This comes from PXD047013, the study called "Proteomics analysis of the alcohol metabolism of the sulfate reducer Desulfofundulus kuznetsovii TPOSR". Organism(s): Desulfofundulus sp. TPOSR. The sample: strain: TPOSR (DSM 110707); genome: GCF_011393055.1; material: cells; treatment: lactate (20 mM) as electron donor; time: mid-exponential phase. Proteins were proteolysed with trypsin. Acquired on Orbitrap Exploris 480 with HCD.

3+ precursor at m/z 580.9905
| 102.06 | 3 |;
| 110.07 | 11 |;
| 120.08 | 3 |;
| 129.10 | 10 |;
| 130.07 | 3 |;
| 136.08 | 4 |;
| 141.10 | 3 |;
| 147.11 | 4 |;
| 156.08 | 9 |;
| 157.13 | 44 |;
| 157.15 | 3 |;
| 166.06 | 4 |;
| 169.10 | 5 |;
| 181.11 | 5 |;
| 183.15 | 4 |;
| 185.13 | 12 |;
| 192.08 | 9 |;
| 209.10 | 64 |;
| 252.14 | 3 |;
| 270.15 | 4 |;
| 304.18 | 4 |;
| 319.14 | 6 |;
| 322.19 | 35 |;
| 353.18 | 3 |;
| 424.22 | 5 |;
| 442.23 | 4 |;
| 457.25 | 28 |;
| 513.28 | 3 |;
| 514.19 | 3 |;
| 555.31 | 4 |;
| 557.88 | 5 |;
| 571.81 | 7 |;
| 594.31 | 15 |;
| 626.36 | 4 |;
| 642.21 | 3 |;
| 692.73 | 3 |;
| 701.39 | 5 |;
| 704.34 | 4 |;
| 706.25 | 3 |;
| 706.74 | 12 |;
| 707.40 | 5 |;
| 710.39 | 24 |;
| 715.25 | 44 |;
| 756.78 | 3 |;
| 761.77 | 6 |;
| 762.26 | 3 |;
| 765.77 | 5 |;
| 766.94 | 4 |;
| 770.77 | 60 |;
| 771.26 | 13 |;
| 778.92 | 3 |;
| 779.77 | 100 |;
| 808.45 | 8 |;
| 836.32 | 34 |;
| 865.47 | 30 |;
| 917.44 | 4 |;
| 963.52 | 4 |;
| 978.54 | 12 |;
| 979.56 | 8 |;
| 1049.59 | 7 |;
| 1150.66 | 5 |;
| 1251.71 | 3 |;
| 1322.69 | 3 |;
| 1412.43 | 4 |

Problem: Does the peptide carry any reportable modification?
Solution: No modifications to list.

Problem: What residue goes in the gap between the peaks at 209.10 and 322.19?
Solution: The residue matching the gap of 113.09 is leucine or isoleucine (L/I), residue mass 113.08.

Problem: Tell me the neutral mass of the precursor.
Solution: It is 1739.950 Da, since (m/z − 1.00728) × 3 gives that value.

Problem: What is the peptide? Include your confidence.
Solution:
1) AHLPATTALGTIHPQGR (0.99)

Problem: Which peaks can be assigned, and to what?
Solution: 209.10 b2, 322.19 b3, 865.47 y8, 457.25 y4, 710.39 y14(2+), 594.31 y5, 978.54 y9, 110.07 imm(H), 808.45 y7, 1049.59 y10, 701.39 y14-H2O(2+), 181.11 a2, 707.40 y6, 270.15 int PAT, 555.31 int PATTAL, 766.94 y15(2+), 304.18 b3-H2O, 442.23 int PATTA, 252.14 int PAT-H2O